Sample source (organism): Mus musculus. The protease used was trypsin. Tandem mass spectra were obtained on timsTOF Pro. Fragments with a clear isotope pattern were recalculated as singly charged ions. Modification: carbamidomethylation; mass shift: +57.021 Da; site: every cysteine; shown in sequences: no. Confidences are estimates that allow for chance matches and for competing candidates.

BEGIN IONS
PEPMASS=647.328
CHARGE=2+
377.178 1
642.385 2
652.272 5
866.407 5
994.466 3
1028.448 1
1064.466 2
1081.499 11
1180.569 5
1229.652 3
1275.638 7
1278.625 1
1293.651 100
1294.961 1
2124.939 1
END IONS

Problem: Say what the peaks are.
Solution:
| m/z | ion |
|---|---|
| 1293.651 | precursor |
| 1081.499 | y8 |
| 866.407 | y6 |
| 652.272 | y5 |
| 1180.569 | y9 |
| 994.466 | y7 |
| 642.385 | b5 |
| 1064.466 | y8-NH3 |
| 377.178 | y3 |

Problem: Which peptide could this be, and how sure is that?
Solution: IVSQK[hydroxyisobutyryl]QM[Oxidation]SDR
ID confidence: 90%

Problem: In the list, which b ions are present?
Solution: b5.

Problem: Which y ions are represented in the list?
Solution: y3, y5, y6, y7, y8 and y9.

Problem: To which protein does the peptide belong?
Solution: Ras-related protein Rab-11A (Rab11a, P62492), residues 175 to 184.

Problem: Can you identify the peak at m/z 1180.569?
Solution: m/z 1180.569 corresponds to y9, i.e. the last 9 residues (VSQKQMSDR), charge 1+.